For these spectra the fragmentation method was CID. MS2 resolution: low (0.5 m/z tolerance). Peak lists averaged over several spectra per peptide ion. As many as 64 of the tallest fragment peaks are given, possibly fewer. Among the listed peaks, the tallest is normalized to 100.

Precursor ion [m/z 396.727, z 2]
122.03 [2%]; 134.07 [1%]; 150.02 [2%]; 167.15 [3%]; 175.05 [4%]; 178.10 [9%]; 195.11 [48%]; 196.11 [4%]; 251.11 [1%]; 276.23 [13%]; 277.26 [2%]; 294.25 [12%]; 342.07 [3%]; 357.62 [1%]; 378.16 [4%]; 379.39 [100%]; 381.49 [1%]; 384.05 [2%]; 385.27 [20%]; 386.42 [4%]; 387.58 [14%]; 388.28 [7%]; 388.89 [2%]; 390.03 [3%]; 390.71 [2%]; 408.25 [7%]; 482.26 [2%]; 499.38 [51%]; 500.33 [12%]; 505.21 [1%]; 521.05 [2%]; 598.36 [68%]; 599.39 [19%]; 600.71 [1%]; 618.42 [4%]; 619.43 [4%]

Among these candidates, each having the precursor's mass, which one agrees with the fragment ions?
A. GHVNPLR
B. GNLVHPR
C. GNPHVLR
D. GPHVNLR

The answer is GHVNPLR, option A.

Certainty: 0.99
Labelled peaks: {"167.15": "a2", "175.05": "y1", "178.10": "b2-17", "195.11": "b2", "276.23": "b3-18", "294.25": "b3", "385.27": "y3", "386.42": "y3 M+1", "387.58": "parent-18^2+", "408.25": "b4", "499.38": "y4", "500.33": "y4 M+1", "598.36": "y5", "599.39": "y5 M+1", "618.42": "b6"}